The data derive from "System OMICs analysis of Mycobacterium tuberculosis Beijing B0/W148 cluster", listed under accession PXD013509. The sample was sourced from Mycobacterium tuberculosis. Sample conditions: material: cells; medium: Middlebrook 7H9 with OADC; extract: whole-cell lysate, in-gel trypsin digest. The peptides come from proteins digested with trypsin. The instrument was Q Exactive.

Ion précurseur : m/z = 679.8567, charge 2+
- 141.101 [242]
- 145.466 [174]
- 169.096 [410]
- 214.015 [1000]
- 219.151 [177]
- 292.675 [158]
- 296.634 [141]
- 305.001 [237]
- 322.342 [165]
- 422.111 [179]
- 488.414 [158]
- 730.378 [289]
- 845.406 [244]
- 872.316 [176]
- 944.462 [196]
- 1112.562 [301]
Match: VFPAVDVNPSGTR (90%)
Precursor mass error: -0.1 ppm; Explained intensity: 28%; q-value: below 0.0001; Protein match: Transcription termination factor Rho (rho, P9WHF3); Position in protein: 529-541; Species: Mycobacterium tuberculosis; Neutral mass: 1357.699 Da; Order not shown by the fragments: V1-F2, P3-A4, V7-R13
Peak annotations:
mz,ion
730.38,y7
845.41,y8
944.46,y9
1112.56,y11
219.15,a2